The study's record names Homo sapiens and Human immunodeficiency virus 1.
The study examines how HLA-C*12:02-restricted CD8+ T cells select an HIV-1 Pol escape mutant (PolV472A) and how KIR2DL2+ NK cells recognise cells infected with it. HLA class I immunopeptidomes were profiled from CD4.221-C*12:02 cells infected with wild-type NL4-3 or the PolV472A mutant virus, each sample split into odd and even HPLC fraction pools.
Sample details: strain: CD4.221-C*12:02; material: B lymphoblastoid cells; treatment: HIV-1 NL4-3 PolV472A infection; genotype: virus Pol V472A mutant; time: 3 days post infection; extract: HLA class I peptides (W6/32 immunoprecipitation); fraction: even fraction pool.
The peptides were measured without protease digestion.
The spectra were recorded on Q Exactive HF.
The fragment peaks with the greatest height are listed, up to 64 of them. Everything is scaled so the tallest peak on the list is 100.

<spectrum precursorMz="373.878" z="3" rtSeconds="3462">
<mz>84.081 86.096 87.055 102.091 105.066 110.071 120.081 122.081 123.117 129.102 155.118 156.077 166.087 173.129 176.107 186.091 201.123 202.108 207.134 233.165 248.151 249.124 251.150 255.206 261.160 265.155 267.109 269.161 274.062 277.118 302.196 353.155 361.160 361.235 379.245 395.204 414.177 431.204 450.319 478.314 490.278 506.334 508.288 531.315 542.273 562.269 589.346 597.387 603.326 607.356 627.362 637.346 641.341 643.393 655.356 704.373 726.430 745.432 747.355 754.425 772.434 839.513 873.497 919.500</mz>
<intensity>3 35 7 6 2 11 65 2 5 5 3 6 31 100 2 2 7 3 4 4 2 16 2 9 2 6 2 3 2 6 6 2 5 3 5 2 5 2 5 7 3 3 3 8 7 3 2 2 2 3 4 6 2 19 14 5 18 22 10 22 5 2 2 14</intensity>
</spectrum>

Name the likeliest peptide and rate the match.
SIFEHKIVF
Probability: 0.99

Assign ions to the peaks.
84.081 → immonium K-NH3
86.096 → immonium L/I
110.071 → immonium H
120.081 → immonium F
166.087 → y(1)
173.129 → a(2)
201.123 → b(2)
233.165 → int. IF-CO
249.124 → int. FE-CO
261.160 → int. IF
265.155 → y(2)
267.109 → int. EH
277.118 → int. FE
379.245 → int. HKI
395.204 → int. EHK
414.177 → int. FEH
478.314 → int. HKIV
506.334 → y(4)
508.288 → y(8)-NH3^2+
542.273 → int. FEHK
643.393 → y(5)
754.425 → y(6)-H2O
772.434 → y(6)
919.500 → y(7)

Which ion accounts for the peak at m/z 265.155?
For m/z 265.155, the assignment is y(2): the last 2 residues (VF), charge 1+.

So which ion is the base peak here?
The annotation at m/z 173.129 is a(2), which stands for the first 2 residues (SI), charge 1+, minus CO.

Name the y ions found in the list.
y1, y2, y4, y5, y6 and y7.

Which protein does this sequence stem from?
Zinc transporter ZIP6 (SLC39A6, Q13433, Homo sapiens), residues 743 to 751.